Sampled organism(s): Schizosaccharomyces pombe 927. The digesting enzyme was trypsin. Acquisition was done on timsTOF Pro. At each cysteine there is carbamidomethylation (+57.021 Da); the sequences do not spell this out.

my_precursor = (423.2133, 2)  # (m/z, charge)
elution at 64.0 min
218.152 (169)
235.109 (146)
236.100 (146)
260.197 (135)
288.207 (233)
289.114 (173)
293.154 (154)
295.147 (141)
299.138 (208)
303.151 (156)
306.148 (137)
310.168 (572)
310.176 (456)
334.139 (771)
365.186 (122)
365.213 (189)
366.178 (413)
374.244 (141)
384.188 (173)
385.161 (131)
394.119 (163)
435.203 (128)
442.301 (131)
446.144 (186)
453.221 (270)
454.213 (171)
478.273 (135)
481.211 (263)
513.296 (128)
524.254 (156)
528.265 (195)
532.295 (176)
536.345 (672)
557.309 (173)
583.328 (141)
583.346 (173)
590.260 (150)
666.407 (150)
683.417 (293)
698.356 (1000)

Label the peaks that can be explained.
218.152 → y2
235.109 → a2
306.148 → a3
334.139 → b3
365.213 → y3
481.211 → b4
583.328 → y5
698.356 → y6

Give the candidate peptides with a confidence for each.
1. FDAFFAK: confident, 98%

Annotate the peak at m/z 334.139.
The signal at m/z 334.139 corresponds to b3, namely the first 3 residues (FDA), charge 1+.

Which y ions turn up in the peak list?
y2, y3, y5 and y6.